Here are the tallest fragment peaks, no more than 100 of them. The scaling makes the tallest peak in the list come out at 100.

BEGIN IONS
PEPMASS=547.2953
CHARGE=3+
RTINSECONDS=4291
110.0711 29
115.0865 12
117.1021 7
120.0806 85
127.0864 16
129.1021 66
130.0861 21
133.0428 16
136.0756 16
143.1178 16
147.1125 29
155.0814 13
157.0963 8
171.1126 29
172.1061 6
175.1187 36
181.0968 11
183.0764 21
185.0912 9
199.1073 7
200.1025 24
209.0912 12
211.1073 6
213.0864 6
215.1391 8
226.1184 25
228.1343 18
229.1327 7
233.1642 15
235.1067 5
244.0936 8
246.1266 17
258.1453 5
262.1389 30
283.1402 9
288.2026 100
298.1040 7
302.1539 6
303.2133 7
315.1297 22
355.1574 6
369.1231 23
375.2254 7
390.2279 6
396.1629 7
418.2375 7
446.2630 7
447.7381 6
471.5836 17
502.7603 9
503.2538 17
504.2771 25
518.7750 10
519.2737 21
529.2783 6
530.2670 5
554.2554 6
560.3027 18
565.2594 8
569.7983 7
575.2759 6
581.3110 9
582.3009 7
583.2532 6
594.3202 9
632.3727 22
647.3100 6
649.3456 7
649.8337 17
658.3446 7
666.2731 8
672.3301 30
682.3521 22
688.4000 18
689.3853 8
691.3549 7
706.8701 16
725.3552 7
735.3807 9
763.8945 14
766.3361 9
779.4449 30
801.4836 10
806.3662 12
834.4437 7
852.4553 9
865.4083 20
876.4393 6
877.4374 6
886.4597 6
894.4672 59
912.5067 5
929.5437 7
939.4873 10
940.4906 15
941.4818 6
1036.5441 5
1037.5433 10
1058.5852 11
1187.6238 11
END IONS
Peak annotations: {"147.1125": "y(1)+", "262.1389": "y(2)+", "375.2254": "y(3)+", "446.2630": "y(4)+", "560.3027": "y(5)+", "688.4000": "y(6)+", "801.4836": "y(7)+", "929.5437": "y(8)+", "1058.5852": "y(9)+", "1187.6238": "y(10)+", "594.3202": "y(10)++", "658.3446": "y(11)++", "706.8701": "y(12)++", "471.5836": "y(12)+++", "735.3807": "y(13)++", "763.8945": "y(14)++", "171.1126": "b(2)+", "228.1343": "b(3)+", "129.1021": "y(1)-H2O+", "130.0861": "y(1)-NH3+", "912.5067": "y(8)-NH3+", "649.3456": "y(11)-H2O++", "649.8337": "y(11)-NH3++", "565.2594": "b(6)-NH3+", "143.1178": "a(2)+", "283.1402": "GPQ internal"}
Match: LGGPQEEQIKNAIDK
How sure: 99%
Mods: none | Share of listed intensity explained: 28% | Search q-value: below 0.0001 | Source protein: Transaldolase (Taldo1, Q93092) | Residues: 72-86 | Taxon: Mus musculus | Order taken from the database: none
Probable second peptide in the scan: EPC[Carbamidomethyl]ITPSGITYDRK [z=3] - y(2)+ 303.2133, y(3)+ 418.2375, y(5)+ 682.3521, y(7)+ 852.4553, y(8)+ 939.4873, y(9)+ 1036.5441

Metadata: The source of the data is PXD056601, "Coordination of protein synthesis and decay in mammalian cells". The sample was prepared from Mus musculus. The peptides result from digestion with trypsin. Acquisition: HCD on Orbitrap Exploris 480.